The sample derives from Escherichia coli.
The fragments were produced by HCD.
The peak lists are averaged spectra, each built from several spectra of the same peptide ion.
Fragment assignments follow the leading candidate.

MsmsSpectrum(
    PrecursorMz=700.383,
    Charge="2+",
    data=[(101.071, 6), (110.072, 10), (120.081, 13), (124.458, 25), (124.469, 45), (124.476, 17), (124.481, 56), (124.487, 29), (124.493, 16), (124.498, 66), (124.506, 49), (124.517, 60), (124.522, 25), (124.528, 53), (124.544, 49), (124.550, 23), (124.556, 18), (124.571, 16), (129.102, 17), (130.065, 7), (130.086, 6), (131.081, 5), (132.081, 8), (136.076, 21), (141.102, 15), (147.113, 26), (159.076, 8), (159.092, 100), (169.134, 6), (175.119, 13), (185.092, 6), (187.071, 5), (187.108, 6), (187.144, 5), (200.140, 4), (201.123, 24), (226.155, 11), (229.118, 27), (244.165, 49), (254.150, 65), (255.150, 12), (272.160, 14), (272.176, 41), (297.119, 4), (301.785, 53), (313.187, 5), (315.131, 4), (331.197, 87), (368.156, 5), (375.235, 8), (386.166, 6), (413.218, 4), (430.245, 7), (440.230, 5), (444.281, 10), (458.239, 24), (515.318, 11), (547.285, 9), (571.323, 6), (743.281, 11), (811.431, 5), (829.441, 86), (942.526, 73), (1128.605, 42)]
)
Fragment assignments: 159.092: imm(W), 331.197: y3+, 829.441: y8+, 942.526: y9+, 254.150: b3-H2O+, 244.165: y2+, 1128.605: y10+, 147.113: y1+, 201.123: int. IS, 458.239: b4+, 129.102: y1-H2O+, 272.160: b3+, 255.150: b3-H2O+ M+1, 226.155: y2-H2O+, 515.318: y5+, 444.281: y4+, 159.076: b2+, 430.245: a4+, 130.086: y1-NH3+, 386.166: int. EGQA, 101.071: imm(Q), 571.323: b5+, 185.092: int. SP, 440.230: b4-H2O+, 811.431: y8-H2O+, 187.071: int. EG, 313.187: y3-H2O+, 131.081: a2+, 297.119: int. EGQ-H2O, 315.131: int. EGQ
Top candidate: GTIWLEGQAISPK, 0.99
Modifications: none
Elemental formula: C64H102N16O19
Theoretical neutral mass: 1398.7507 Da
Cleavages seen: 9 of 12
Stretches of unproven order: G1-T2, E6-Q8